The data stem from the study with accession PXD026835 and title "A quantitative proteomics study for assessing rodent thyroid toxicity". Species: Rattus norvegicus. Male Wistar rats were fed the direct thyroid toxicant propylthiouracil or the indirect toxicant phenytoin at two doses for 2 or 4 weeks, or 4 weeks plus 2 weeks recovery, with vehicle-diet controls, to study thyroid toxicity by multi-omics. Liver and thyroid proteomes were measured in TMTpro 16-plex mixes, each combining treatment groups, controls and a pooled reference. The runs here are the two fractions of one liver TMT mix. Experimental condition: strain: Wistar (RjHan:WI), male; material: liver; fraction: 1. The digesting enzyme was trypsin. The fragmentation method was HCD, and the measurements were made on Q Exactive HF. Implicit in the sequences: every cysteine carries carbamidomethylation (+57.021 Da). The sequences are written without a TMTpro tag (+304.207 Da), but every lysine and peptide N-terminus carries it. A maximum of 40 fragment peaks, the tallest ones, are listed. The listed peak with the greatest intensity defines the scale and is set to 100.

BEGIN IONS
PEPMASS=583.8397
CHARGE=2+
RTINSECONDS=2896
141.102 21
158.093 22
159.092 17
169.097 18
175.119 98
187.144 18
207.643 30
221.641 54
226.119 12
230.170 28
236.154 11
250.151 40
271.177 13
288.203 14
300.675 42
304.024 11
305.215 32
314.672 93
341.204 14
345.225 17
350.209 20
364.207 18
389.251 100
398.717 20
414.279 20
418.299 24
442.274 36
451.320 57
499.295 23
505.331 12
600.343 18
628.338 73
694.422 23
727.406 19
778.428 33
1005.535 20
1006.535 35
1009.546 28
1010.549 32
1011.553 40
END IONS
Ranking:
1. LSASDTLR: very high, 99%
Mods: only the fixed ones | Precursor error: +1.8 ppm | Matched intensity: 28% | Cleavages seen: 5 of 7 | Species: Rattus norvegicus | Neutral mass: 1165.665 Da | Stretches of unproven order: A3-D5
Labelled peaks:
175.119  y1
288.203  y2
389.251  y3
418.299  b1
505.331  b2
778.428  b5
158.093  y1-NH3
271.177  y2-NH3
305.215  intact tag